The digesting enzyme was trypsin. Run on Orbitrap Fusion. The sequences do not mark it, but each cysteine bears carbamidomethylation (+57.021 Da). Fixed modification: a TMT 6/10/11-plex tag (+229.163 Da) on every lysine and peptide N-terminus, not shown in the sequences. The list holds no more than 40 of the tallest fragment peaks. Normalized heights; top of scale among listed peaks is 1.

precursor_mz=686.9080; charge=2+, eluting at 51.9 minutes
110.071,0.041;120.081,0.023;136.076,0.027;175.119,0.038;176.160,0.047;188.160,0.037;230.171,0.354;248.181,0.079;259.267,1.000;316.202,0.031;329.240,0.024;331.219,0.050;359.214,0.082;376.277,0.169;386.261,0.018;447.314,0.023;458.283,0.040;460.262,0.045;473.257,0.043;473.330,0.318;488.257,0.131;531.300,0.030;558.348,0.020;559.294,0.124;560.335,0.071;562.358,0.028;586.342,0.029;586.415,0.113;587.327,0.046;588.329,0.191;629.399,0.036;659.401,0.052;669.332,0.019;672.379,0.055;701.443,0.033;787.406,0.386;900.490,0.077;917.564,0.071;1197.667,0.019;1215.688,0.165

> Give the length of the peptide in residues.
Length: 8 residues.

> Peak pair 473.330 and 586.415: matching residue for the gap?
The gap comes to 113.085. The residue that fits is leucine or isoleucine (L/I), residue mass 113.084.

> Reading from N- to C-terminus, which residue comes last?
Lysine, i.e. K.

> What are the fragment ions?
y1 +K at 376.28, y2 +P at 473.33, y3 +L at 586.42, y4 +D at 701.44, b1 +E at 359.21, b2 +E at 488.26, b3 +A at 559.29, b4 +I at 672.38, b5 +D at 787.41, b6 +L at 900.49, a1 at 331.22, a2 at 460.26, a3 at 531.30, cleaved tag at 230.17

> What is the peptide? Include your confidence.
EEAIDLPK (very high)

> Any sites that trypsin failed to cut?
No missed cleavages.